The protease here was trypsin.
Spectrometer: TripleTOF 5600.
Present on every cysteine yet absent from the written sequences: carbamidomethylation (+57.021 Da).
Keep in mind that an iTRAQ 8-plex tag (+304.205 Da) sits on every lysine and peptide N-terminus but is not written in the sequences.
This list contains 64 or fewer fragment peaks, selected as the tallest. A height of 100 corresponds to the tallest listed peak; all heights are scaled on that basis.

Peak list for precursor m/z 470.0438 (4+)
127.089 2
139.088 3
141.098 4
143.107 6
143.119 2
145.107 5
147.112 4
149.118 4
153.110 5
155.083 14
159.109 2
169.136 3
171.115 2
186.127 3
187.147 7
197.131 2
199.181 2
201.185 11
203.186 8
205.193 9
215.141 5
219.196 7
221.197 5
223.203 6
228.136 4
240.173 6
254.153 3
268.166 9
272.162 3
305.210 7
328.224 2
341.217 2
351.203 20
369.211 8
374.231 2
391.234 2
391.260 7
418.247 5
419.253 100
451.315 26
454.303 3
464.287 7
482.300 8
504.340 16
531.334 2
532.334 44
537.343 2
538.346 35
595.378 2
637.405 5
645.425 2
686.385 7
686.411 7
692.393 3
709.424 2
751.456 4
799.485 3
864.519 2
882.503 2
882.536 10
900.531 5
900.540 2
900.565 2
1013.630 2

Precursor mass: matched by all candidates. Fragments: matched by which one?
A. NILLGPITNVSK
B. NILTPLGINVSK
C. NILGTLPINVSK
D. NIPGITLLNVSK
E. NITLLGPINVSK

Choose D, NIPGITLLNVSK. Matched b and y ions: 6 for A, 7 for B, 7 for C, 9 for D and 6 for E.

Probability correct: 0.99
Ions assigned: 268.17 (internal IPG); 305.21 (tag ion); 341.22 (internal LLN); 369.21 (internal PGIT); 391.26 (a1); 419.25 (b1); 451.32 (y1); 504.34 (a2); 532.33 (b2); 538.35 (y2); 595.38 (internal PGITLL); 686.41 (b4); 751.46 (y4); 799.49 (b5); 882.54 (b6-H2O); 900.54 (b6); 1013.63 (b7)